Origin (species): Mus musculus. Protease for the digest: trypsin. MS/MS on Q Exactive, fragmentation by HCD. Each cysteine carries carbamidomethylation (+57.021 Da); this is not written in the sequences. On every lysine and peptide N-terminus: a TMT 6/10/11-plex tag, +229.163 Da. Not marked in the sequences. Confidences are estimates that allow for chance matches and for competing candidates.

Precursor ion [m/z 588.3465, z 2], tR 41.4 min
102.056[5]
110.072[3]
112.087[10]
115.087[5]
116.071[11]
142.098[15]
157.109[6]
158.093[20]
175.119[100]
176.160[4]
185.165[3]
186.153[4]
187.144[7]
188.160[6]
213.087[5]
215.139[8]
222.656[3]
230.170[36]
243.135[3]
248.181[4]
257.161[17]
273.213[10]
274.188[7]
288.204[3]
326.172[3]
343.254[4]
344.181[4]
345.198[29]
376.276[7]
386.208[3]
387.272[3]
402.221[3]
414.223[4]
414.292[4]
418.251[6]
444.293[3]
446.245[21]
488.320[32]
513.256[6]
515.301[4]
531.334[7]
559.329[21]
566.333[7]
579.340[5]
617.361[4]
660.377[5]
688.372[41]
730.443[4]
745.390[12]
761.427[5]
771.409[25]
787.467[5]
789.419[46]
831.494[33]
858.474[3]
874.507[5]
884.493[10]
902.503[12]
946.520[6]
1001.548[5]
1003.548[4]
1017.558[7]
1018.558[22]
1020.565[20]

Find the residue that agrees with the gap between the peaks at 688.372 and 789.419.
The gap equals 101.047 and corresponds to threonine (T), which has a residue mass of 101.048.

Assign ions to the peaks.
- 175.119: y1
- 274.188: y2
- 387.272: y3
- 488.320: y4
- 617.361: y5
- 730.443: y6
- 831.494: y7
- 345.198: b1
- 446.245: b2
- 559.329: b3
- 688.372: b4
- 789.419: b5
- 902.503: b6
- 157.109: y1-H2O
- 158.093: y1-NH3
- 257.161: y2-NH3
- 771.409: b5-H2O
- 884.493: b6-H2O
- 418.251: a2
- 531.334: a3
- 660.377: a4
- 761.427: a5
- 874.507: a6
- 579.340: p-H2O++
- 187.144: internal-TL-CO
- 215.139: internal-TL
- 243.135: internal-LE
- 326.172: internal-TLE-H2O
- 344.181: internal-TLE
- 102.056: imm. E
- 112.087: imm. R-NH3
- 230.170: whole tag

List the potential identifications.
DTLETIVR 99%